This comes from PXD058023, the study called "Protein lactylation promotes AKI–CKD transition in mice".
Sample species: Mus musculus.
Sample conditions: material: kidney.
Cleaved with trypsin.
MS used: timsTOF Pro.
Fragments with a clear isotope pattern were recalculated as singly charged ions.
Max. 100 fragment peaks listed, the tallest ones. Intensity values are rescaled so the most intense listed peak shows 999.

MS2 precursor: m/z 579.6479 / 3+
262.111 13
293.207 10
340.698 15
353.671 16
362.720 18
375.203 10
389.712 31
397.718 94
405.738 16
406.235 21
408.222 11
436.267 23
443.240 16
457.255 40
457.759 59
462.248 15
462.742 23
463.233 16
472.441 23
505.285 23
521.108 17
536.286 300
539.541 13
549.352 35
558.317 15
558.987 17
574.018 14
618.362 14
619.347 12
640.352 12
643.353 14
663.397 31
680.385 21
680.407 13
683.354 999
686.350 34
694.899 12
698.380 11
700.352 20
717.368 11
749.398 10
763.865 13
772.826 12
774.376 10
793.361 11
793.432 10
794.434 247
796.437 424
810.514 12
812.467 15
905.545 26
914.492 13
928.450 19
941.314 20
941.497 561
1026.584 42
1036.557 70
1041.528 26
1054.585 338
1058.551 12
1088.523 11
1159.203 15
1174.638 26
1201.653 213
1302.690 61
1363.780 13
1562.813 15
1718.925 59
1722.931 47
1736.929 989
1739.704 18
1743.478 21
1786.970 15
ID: KHAVLMNFLFTM(+15.99)LR
Posterior probability: 99%
Mass error: -2.7 ppm; Explained intensity: 81%; Bond coverage: 9 of 13; Stretches of unproven order: K1-V4, M12-L13
Assigned peaks:
ion	m/z
b6(2+)	340.698
int(NFL)	375.203
y6-18(2+)	389.712
b7(2+)	397.718
b4	436.267
b8-18(2+)	462.248
b8-17(2+)	462.742
y4	536.286
b5	549.352
p-64(3+)	558.317
b6	680.385
y5	683.354
b7	794.434
y6	796.437
b8	941.497
a9	1026.584
b9	1054.585
b10	1201.653
b11	1302.690
b13	1562.813
p	1736.929